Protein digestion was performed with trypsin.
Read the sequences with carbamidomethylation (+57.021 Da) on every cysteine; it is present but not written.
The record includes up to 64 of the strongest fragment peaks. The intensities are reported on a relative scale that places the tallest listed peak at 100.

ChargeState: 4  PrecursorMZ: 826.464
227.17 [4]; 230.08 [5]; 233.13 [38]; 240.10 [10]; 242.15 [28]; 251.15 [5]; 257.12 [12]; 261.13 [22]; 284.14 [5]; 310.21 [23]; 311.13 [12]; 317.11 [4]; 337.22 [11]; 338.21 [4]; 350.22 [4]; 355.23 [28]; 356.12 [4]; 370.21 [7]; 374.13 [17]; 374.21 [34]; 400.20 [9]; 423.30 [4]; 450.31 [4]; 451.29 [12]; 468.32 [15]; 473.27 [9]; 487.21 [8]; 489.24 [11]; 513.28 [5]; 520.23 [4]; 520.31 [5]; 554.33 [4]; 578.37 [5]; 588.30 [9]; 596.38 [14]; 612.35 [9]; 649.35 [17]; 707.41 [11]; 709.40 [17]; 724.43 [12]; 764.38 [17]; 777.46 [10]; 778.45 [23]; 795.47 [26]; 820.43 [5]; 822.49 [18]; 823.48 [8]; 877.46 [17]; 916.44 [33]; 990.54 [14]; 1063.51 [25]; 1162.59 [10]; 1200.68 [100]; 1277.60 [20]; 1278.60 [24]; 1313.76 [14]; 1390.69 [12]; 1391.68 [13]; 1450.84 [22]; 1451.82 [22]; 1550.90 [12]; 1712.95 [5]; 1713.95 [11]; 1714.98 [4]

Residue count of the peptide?
It contains 30 residues.

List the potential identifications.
{"QILIQQALGSNDPIVYVHLPIILDETSGKK": "99%"}

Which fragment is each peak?
internal-IL 227.17
internal-ND 230.08
b2 242.15
internal-HL 251.15
internal-QQ 257.12
internal-PIV 310.21
internal-SND 317.11
b3-H2O 337.22
b3-NH3 338.21
internal-VHL 350.22
b3 355.23
internal-IQQ 370.21
internal-GSND 374.13
internal-YVH 400.20
b4-H2O 450.31
b4-NH3 451.29
b4 468.32
internal-PIVY 473.27
internal-YVHL 513.28
y5 520.31
b5-H2O 578.37
b5 596.38
y6 649.35
b6-NH3 707.41
internal-PIVYVH 709.40
b6 724.43
y7 764.38
b7-H2O 777.46
b7-NH3 778.45
b7 795.47
y8 877.46
y9 990.54
y11 1200.68
y12 1313.76
y13 1450.84
y15 1712.95

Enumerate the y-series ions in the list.
y5, y6, y7, y8, y9, y11, y12, y13 and y15.

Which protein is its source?
Glutamate--tRNA ligase (gltX, A0AAX0RI38, Helicobacter pylori), residues 203 to 232.

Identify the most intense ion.
m/z 1200.68 corresponds to y11, i.e. the last 11 residues (PIILDETSGKK), charge 1+.